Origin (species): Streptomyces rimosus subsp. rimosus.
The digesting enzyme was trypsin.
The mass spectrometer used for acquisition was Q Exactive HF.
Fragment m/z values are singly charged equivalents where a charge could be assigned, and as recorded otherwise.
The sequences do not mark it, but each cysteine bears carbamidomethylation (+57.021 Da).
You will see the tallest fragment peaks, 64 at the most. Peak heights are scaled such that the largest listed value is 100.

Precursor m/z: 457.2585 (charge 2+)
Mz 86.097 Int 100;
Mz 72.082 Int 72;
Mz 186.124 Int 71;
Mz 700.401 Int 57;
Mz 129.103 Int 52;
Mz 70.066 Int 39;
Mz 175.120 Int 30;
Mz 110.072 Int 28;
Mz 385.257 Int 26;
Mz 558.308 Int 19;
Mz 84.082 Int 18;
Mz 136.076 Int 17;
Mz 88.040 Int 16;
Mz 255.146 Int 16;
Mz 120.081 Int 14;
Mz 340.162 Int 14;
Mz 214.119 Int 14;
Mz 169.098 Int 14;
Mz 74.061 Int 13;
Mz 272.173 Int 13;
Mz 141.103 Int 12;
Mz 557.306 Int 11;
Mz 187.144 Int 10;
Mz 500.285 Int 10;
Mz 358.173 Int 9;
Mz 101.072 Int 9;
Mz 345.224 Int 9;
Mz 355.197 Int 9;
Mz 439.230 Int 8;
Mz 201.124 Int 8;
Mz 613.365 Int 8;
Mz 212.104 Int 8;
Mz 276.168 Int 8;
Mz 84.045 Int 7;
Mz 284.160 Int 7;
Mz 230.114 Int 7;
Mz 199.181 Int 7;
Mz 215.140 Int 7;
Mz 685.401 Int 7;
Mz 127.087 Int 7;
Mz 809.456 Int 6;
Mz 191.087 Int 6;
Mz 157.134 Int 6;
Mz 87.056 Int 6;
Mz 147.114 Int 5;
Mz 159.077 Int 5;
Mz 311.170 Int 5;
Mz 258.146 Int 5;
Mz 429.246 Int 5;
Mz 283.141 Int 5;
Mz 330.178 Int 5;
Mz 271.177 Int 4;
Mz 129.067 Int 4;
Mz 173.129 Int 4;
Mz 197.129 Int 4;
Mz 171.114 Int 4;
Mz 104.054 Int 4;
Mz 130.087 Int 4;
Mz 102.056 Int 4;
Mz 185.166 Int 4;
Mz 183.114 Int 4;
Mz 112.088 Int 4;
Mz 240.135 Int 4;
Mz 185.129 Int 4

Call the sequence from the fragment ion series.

Precursor record: m/z 457.2585 | charge 2+ | neutral mass 912.502 Da.

Starting from water plus a proton (19.018), the y series reads from the C-terminus:
y1 175.120: +156.102 = R
y2 272.173: +97.053 = P
y3 385.257: +113.084 = L/I
y4 500.285: +115.028 = D
y5 613.365: +113.080 = L/I
y6 700.401: +87.036 = S
From the end of the y ladder to the whole peptide (MH+): 213.11 = a gap (could be G + R, or N + V, in either order)

Combined: [213.11 Da]SLDLPR. These steps give only the mass of each gap. L = Leu or Ile.

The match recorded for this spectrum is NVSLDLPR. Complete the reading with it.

The gap of 213.11 is NV, calculated 213.111.
The whole peptide comes to 912.503 Da, against 912.502 measured.

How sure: firm
Explained peaks: 86.10 (L/I immonium), 72.08 (V immonium), 186.12 (a2), 700.40 (y6), 70.07 (P immonium), 175.12 (y1), 385.26 (y3), 88.04 (D immonium), 255.15 (y2-17), 214.12 (b2), 272.17 (y2), 500.29 (y4), 201.12 (int SL), 613.37 (y5), 87.06 (a1), 283.14 (b3-18), 173.13 (int SL-28), 183.11 (int SL-18), 112.09 (R-17 immonium)